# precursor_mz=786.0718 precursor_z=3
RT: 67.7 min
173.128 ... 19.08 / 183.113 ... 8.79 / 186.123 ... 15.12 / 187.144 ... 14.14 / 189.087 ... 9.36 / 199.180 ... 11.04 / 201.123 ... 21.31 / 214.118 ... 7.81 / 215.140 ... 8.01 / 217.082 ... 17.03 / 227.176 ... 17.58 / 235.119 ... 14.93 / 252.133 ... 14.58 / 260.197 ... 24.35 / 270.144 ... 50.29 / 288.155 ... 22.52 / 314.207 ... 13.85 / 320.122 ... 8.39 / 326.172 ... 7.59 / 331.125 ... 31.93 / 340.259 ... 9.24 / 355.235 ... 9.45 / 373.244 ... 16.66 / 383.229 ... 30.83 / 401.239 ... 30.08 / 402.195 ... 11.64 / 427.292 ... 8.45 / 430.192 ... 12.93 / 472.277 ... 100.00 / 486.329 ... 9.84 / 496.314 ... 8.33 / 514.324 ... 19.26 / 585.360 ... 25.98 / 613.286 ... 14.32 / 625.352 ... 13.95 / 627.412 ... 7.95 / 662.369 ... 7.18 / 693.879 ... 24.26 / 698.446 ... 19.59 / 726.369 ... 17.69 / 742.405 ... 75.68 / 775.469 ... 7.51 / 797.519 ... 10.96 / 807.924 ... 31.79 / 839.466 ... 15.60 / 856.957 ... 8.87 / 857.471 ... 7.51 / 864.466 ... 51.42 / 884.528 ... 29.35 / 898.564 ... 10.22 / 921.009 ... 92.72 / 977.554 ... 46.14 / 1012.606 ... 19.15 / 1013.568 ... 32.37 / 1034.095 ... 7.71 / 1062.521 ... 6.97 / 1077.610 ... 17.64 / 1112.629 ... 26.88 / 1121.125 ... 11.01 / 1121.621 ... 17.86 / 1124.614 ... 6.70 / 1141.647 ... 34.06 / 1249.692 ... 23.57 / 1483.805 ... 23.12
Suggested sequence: TIIDKSSEMGIENVILGM[+15.9949]PHR, very likely, 90%
PTMs: oxidation on M18; Formula: C100H170N28O33S2; Precursor error: +0.4 ppm; Matched intensity: 6%; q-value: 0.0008; Source protein: 2-oxoglutarate dehydrogenase-like, mitochondrial (Ogdhl, E9Q7L0); Protein positions: 298-318; Measured neutral mass: 2355.194 Da; Order not shown by the fragments: T1-I2, I3-G10, I11-V14, G17-R21
Peak identities: 187.144 = a2+, 215.140 = b2+, 613.286 = y5+, 726.369 = y6+, 839.466 = y7+, 1062.521 = b10+
Likely co-fragmented peptide: SENVENTVIIPDIK (2+), giving 217.082 = b2+, 260.197 = y2+, 331.125 = b3+, 430.192 = b4+, 472.277 = y4+, 585.360 = y5+, 698.446 = y6+, 797.519 = y7+, 898.564 = y8+, 1012.606 = y9+, 1141.647 = y10+, 1483.805 = y13+

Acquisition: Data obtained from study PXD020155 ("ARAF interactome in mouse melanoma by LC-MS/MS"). Material from Mus musculus was analysed. The sample: strain: NRAS-mutated mouse melanoma cells; material: cultured melanoma cells; medium: HAM F-12 with 10% fetal bovine serum; extract: anti-ARAF immunoprecipitation, on-bead tryptic digest. The digesting enzyme was trypsin. The measurements used Q Exactive HF-X as the mass spectrometer and HCD for fragmentation.